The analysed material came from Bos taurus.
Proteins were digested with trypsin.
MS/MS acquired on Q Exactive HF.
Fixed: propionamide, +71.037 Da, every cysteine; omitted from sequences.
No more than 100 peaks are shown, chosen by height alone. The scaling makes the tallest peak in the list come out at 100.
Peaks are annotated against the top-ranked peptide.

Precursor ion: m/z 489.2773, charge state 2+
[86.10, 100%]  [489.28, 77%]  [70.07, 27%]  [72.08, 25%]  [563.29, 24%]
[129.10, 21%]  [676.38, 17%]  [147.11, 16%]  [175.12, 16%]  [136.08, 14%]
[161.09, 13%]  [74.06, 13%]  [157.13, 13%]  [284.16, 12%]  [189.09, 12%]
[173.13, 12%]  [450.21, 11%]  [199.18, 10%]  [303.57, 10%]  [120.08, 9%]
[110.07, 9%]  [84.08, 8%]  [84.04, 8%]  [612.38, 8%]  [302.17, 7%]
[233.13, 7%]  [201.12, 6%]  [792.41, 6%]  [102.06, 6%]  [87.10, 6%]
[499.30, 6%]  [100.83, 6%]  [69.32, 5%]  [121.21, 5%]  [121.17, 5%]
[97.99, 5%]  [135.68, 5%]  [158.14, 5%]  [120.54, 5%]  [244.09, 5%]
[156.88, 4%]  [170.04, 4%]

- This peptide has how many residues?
  8 residues.

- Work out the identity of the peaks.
  175.12 y1+, 450.21 y3+, 563.29 y4+, 676.38 y5+, 189.09 b2+, 302.17 b3+, 499.30 y4-CH4SO+, 612.38 y5-CH4SO+, 284.16 b3-H2O+, 74.06 a1+, 161.09 a2+, 489.28 prec++, 173.13 int. SL-CO, 201.12 int. SL, 84.04 Q-NH3 immonium, 86.10 L/I immonium, 87.10 L/I immonium isotope

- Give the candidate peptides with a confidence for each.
  TSLLLM[+15.9949]QR
Est. probability: 0.99

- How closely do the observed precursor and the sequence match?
  Error in ppm: +2.5 (calculated m/z 489.2761).

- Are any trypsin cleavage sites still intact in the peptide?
  It has none.

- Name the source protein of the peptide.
  Actin filament-associated protein 1-like 2 (AFAP1L2, Q17R10), residues 474 to 481.